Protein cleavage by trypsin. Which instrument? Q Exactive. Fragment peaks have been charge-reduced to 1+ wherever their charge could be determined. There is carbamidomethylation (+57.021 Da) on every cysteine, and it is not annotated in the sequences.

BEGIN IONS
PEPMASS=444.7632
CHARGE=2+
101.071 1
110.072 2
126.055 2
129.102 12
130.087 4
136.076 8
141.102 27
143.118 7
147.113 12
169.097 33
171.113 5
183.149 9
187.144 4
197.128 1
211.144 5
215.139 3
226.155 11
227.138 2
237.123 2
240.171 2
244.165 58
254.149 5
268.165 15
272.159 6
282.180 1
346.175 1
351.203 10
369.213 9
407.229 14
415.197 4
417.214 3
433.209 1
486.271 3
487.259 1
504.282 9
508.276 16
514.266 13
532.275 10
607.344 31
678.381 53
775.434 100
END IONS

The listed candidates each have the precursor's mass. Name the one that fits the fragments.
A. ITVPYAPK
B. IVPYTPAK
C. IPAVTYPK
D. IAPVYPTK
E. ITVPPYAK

The answer is IPAVTYPK, option C.

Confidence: 99%
Explained peaks: 775.43 -> y7 | 244.17 -> y2 | 678.38 -> y6 | 169.10 -> internal-PA | 607.34 -> y5 | 141.10 -> internal-PA-CO | 508.28 -> y4 | 268.17 -> internal-PAV | 407.23 -> y3 | 129.10 -> y1-H2O | 147.11 -> y1 | 226.16 -> y2-H2O | 532.28 -> internal-PAVTY | 183.15 -> a2 | 369.21 -> internal-PAVT | 136.08 -> imm(Y) | 143.12 -> internal-AV-CO | 272.16 -> internal-AVT | 171.11 -> internal-AV | 254.15 -> internal-AVT-H2O | 211.14 -> b2 | 130.09 -> y1-NH3 | 227.14 -> y2-NH3 | 282.18 -> b3